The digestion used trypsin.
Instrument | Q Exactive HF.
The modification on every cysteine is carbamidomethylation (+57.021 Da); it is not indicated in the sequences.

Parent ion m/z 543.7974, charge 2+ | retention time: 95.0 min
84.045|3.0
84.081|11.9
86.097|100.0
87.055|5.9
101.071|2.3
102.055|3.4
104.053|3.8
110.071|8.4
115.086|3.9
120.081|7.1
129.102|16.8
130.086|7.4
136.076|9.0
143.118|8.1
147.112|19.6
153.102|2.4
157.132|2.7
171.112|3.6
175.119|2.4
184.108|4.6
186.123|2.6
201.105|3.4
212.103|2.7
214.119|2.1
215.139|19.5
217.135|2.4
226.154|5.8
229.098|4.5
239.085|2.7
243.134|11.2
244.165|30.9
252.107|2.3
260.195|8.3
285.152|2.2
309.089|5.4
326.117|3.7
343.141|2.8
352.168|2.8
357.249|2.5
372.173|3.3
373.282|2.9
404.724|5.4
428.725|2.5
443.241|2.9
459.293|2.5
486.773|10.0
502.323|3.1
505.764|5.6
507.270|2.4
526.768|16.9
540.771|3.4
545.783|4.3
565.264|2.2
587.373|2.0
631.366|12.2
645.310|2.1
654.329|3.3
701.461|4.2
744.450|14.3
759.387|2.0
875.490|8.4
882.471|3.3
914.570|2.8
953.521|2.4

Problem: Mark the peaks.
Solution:
y1+ +K: 147.112
y2+ +L: 260.195
y3+ +I: 373.282
y4+ +E: 502.323
y5+ +E: 631.366
y6+ +I: 744.450
y7+ +M: 875.490
y8++ +P: 486.773
b2+ +NP: 212.103
b3+ +M: 343.141
y1-H2O+: 129.102
y1-NH3+: 130.086
b3-NH3+: 326.117
a1+: 87.055
a2+: 184.108
int(PM-CO): 201.105
int(IE-CO): 215.139
int(PM): 229.098
int(IE): 243.134
imm(E-H2O): 84.045
imm(K-NH3): 84.081
imm(L/I): 86.097
imm(E): 102.055
imm(M): 104.053

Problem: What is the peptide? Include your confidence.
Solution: NPMIEEILK 99%